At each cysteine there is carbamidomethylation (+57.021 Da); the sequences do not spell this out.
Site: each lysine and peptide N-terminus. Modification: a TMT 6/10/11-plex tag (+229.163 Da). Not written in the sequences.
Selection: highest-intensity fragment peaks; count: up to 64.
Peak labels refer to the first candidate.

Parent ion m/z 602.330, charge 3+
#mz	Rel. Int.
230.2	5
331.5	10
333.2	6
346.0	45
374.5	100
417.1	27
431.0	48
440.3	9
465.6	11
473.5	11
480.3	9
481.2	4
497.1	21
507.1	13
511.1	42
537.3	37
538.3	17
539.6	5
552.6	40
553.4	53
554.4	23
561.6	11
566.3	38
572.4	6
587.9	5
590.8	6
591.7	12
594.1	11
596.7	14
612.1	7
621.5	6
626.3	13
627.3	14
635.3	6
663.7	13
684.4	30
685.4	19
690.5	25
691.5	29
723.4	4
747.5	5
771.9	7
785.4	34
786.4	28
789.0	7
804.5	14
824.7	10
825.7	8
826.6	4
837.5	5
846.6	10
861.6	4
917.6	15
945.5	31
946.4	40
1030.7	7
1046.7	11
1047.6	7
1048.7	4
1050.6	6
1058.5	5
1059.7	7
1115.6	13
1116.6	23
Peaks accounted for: y3 +SAR = 333.2; y4 +F = 480.3; y5 +G = 537.3; y6 +F = 684.4; y7 +T = 785.4; y8 +C = 945.5; y8(2+) = 473.5; y9 +L = 1058.5; y10 +G = 1115.6; y11(2+) +H = 627.3; b2 +PI = 440.3; b3 +L = 553.4; b4 +H = 690.5; b4(2+) = 346.0; b5 +G = 747.5; b5(2+) = 374.5; b6(2+) +L = 431.0; b7(2+) +C = 511.1; b8(2+) +T = 561.6; b10(2+) +FG = 663.7; b8-18(2+) = 552.6; prec-18(3+) = 596.7; y5 13C = 538.3; b3 13C = 554.4
Leading candidate: PILHGLCTFGFSAR (confidence 99%)
Modifications: only the fixed ones
Chemical formula: C80[13C]4H130N21[15N]O20S
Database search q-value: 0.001
Protein match: Peroxisomal multifunctional enzyme type 2 (HSD17B4, P51659)
Protein positions: 529-542
Taxon: Homo sapiens
Precursor neutral mass: 1803.968 Da
Stretches of unproven order: P1-I2, S12-R14

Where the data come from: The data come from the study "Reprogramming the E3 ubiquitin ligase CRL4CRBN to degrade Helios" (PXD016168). Sample species: Homo sapiens. Conditions of this sample: run type: fraction series; strain: Jurkat; material: cells; health: T-cell acute lymphoblastic leukemia cell line; time: 4 hours; tmt channels: vehicle (DMSO) x3, ALV1 1 µM, ALV2 1 µM; fraction: 22. The peptides result from digestion with trypsin. These are CID spectra acquired on Orbitrap Fusion Lumos. The fragment scans are low resolution (about ±0.5 m/z).